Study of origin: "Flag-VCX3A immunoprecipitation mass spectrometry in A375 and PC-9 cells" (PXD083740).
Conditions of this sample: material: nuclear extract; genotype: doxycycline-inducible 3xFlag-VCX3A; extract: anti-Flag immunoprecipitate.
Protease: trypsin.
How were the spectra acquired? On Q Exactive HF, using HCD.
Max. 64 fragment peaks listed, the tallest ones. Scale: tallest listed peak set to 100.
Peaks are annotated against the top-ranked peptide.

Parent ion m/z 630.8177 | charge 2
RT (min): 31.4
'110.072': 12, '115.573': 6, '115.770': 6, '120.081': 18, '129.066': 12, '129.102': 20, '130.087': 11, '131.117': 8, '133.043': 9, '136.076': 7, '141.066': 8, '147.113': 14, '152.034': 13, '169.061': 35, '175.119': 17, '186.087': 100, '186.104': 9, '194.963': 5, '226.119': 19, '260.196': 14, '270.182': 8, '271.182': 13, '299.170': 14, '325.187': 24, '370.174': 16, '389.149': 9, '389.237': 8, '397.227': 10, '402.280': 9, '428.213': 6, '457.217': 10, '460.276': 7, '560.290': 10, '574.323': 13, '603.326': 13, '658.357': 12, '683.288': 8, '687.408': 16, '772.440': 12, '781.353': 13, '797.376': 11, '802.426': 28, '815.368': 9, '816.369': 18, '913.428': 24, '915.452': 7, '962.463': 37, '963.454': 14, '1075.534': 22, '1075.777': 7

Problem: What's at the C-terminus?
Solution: Lysine, written K.

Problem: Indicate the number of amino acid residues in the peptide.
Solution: The peptide is 11 residues long.

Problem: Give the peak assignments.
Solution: 129.10 -> y1-H2O, 130.09 -> y1-NH3, 133.04 -> imm(C(cam)), 147.11 -> y1, 169.06 -> b2-NH3, 186.09 -> b2, 260.20 -> y2, 271.18 -> a3, 299.17 -> b3, 389.15 -> int LC[+57.0215]D, 389.24 -> y3, 428.21 -> int LNAE, 460.28 -> y4, 574.32 -> y5, 687.41 -> y6, 802.43 -> y7, 962.46 -> y8, 1075.53 -> y9

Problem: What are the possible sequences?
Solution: GQLC[+57.0215]DLNAELK, secure

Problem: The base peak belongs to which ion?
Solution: The ion observed at m/z 186.087 is b2. It represents the first 2 residues (GQ), charge 1+.

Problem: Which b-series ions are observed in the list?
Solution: b2 and b3.

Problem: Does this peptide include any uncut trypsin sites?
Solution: None.

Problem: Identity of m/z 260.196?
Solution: The peak at m/z 260.196 is y2: the last 2 residues (LK), charge 1+.